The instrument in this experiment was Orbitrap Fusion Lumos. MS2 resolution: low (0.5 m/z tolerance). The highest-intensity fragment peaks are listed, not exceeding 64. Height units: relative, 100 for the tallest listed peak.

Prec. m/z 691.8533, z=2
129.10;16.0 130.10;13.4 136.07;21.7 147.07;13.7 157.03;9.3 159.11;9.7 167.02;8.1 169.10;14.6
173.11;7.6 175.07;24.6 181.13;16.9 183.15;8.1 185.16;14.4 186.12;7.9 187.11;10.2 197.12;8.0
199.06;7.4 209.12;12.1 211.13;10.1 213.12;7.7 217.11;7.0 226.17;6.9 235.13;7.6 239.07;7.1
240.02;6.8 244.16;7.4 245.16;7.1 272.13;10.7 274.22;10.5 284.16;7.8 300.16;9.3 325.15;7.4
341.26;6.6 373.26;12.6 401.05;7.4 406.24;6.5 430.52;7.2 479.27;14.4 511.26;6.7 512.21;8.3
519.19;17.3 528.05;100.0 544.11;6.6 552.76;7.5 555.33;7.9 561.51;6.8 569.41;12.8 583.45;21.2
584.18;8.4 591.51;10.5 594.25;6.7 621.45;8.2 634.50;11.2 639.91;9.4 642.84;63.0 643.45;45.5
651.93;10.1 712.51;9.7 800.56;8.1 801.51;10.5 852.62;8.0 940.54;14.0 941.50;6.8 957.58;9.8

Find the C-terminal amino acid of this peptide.
Residue: arginine (R).

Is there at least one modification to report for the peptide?
Yes, this peptide has phosphorylation on T2.

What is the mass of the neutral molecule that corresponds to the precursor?
1381.692 Da; that is (m/z − 1.00728) times 2.

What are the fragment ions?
{"175.07": "y1 +R", "373.26": "y3 +PT", "957.58": "y8", "479.27": "y8++", "528.05": "y9++ +P", "594.25": "b5", "511.26": "y4-H2O", "940.54": "y8-NH3", "569.41": "y10-H3PO4++", "642.84": "precursor-H3PO4++", "941.50": "y8-NH3 iso1"}

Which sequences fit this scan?
FT(ph)PPAFIRPTR (high)

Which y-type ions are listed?
y1, y3, y8 and y9.

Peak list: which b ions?
b5.